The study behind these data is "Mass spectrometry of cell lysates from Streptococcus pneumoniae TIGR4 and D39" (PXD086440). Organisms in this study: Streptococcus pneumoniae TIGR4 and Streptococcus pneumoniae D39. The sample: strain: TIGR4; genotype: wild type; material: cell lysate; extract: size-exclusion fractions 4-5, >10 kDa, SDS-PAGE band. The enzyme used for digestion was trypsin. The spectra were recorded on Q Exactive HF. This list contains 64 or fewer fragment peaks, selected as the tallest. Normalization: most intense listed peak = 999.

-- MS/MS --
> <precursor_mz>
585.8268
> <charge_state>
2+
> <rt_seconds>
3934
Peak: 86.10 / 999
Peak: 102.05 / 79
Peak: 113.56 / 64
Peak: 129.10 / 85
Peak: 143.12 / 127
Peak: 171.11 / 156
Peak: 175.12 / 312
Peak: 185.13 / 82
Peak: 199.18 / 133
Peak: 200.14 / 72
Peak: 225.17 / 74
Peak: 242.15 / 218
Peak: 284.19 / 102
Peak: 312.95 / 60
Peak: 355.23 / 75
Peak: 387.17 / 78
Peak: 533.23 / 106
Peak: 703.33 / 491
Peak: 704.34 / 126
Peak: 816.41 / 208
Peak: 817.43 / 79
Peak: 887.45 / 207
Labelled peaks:
ion	m/z
y1	175.12
y4	533.23
y6	703.33
y7	816.41
y8	887.45
b2	171.11
b3	284.19
b4	355.23
y3-NH3	387.17
a2	143.12
int. GIA	242.15
imm. L/I	86.10
imm. E	102.05
Sequence: IGIALGLENDR [99%]
Calculated mass: 1169.6404 Da | Precursor error: -1.2 ppm | Cleavages seen: 6 of 10 | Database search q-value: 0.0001 | Species: Streptococcus pneumoniae